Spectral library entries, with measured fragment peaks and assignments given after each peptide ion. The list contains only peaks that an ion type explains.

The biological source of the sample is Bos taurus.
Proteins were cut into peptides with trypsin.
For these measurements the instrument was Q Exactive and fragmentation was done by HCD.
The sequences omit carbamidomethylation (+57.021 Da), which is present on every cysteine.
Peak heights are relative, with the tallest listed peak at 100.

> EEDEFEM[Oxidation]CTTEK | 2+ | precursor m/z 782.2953
147.112; 21% y1
231.096; 48% a2
241.081; 48% b2-H2O
259.091; 20% b2
356.108; 63% b3-H2O
377.201; 30% y3
478.249; 21% y4
485.152; 41% b4-H2O
638.281; 44% y5
721.316; 19% y6-CH4SO
785.315; 62% y6
850.355; 36% y7-CH4SO
896.342; 20% y7-H2O
914.355; 100% y7
997.431; 31% y8-CH4SO
1061.424; 82% y8
1241.494; 19% y10-CH4SO
Assignment confidence: 0.99

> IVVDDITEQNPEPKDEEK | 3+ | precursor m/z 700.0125
147.113; 14% y1
185.165; 100% a2
213.160; 73% b2
215.138; 6% int. IT
258.146; 8% y2-H2O
276.157; 9% y2
330.129; 18% int. VDD
607.300; 6% y10^2+
671.813; 8% y11^2+
722.330; 20% y12^2+
745.371; 36% y6
836.393; 16% y14^2+
893.905; 37% y15^2+
943.437; 65% y16^2+
971.461; 38% y8
1085.511; 14% y9
1196.556; 9% y10-NH3
1213.562; 7% y10
1342.635; 7% y11
1443.674; 10% y12
Assignment confidence: 0.99